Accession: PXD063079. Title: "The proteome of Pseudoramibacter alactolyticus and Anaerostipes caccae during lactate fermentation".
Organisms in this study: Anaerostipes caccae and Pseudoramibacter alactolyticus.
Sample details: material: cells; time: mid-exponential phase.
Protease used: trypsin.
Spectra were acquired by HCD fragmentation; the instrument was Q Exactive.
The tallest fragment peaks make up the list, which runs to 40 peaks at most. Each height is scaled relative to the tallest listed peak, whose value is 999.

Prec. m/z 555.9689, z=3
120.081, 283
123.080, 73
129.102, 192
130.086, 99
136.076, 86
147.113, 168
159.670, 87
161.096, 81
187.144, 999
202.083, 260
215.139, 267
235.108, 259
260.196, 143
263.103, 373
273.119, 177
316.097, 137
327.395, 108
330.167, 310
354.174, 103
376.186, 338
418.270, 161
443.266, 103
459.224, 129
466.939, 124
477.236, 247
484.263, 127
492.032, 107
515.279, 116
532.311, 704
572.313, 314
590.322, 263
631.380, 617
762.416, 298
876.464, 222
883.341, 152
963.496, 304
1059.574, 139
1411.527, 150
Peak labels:
mz,ion
147.11,y1
260.20,y2
418.27,y4
532.31,y5
631.38,y6
762.42,y7
876.46,y8
963.50,y9
215.14,b2
330.17,b3
477.24,b4
590.32,b5
129.10,y1-H2O
130.09,y1-NH3
515.28,y5-NH3
459.22,b4-H2O
572.31,b5-H2O
187.14,a2
202.08,int SN
235.11,int DF-CO
263.10,int DF
273.12,int NSA
376.19,int IDF
120.08,imm F
Candidate peptides:
#1 TIDFLLSNMVNSAIK	high
Modified residues: none | Calculated monoisotopic mass: 1664.8807 Da | Matched intensity: 82% | From protein: Glucose-1-phosphate adenylyltransferase, GlgD subunit (glgD, B0M9V9) | Position in protein: 38-52 | Observed mass: 1664.885 Da